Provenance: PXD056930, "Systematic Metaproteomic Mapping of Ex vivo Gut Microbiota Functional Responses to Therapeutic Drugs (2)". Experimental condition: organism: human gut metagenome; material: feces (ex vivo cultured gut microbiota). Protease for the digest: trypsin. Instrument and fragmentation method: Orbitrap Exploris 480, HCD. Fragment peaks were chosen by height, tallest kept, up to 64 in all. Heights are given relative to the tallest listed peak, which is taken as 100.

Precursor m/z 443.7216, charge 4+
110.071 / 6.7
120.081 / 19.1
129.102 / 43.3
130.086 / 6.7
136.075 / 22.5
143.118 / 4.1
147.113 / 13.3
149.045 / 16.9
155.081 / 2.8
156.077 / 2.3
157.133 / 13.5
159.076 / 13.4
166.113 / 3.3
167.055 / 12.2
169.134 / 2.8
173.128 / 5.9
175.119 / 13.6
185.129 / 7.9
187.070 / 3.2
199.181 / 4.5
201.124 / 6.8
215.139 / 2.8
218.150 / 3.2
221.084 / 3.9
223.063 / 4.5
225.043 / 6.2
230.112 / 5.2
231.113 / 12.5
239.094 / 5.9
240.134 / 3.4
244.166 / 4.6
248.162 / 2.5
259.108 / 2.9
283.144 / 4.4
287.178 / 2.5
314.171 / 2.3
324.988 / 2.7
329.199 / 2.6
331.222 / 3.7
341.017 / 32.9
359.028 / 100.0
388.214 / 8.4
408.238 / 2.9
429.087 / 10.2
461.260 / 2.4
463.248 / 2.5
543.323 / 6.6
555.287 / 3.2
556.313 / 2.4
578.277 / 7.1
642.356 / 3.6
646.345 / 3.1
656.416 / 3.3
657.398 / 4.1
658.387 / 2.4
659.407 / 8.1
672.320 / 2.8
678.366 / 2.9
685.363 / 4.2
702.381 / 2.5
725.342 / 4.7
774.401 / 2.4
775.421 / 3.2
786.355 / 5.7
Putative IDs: {"EFDASLKEGGDKHNPK": 0.60, "anything else": 0.40}
Neutral mass: 1770.857 Da
What each peak is: 110.071 [imm(H)], 120.081 [imm(F)], 129.102 [y1-H2O], 130.086 [y1-NH3], 147.113 [y1], 244.166 [y2], 259.108 [b2-H2O], 555.287 [y10++], 646.345 [y12-H2O++]